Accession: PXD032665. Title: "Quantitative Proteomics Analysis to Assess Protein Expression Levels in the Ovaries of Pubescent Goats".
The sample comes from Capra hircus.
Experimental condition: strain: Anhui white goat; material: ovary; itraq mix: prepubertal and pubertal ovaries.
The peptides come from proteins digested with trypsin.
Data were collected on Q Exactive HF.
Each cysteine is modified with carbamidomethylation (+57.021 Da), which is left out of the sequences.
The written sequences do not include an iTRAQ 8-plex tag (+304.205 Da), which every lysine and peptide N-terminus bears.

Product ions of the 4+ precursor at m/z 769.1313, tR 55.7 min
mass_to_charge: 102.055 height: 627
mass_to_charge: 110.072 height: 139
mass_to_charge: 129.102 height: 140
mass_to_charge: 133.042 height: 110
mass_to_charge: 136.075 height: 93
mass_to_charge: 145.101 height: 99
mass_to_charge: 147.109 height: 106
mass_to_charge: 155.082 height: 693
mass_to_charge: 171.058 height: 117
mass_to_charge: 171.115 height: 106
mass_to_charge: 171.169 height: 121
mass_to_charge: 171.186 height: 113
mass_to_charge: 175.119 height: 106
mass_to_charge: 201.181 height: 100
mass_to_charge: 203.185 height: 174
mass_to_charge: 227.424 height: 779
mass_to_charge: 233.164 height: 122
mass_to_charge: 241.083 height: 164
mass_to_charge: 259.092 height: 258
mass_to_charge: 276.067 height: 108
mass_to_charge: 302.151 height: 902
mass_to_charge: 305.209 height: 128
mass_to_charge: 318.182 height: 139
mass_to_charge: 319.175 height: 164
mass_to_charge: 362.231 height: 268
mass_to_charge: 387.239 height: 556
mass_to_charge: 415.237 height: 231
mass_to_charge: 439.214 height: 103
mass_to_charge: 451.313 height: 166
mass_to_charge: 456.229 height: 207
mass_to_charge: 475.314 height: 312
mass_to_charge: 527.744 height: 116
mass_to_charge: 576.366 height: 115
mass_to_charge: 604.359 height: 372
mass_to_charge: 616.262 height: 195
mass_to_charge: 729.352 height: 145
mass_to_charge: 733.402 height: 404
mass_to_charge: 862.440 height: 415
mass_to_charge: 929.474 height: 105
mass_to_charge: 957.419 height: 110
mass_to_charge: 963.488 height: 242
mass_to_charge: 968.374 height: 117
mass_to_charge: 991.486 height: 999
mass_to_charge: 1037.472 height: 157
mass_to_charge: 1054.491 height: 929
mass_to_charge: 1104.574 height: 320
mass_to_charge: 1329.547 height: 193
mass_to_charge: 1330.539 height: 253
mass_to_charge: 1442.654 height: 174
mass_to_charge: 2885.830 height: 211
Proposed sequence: GIEEEEILPGFILCDPNNLCHSGR
Certainty: almost certain, 99%
Elemental formula: C125[13C]7H209N36[15N]O43S2 | Monoisotopic mass: 3072.4952 Da | Error: +0.3 ppm | Matched intensity: 72% | Backbone bonds with an ion: 16 of 23 | Protein match: G1 to S phase transition 1 (GSPT1, A0A452DZN0) | Residues: 507-530 | Taxon: Capra hircus | Neutral mass: 3072.496 Da
Peak labels: 175.12 (y_1), 319.18 (y_3), 456.23 (y_4), 616.26 (y_5), 729.35 (y_6), 957.42 (y_8), 1054.49 (y_9), 527.74 (y_9^2+), 1329.55 (y_11), 1442.65 (y_12), 362.23 (b_1), 475.31 (b_2), 604.36 (b_3), 733.40 (b_4), 862.44 (b_5), 991.49 (b_6), 1104.57 (b_7), 302.15 (y_3-NH3), 1037.47 (y_9-NH3), 576.37 (a_3), 963.49 (a_6), 155.08 (internal-PG), 241.08 (internal-EE-H2O), 259.09 (internal-EE), 276.07 (internal-CD), 318.18 (internal-GFI), 415.24 (internal-LPGF), 102.06 (immonium E), 110.07 (immonium H), 133.04 (immonium C(cam))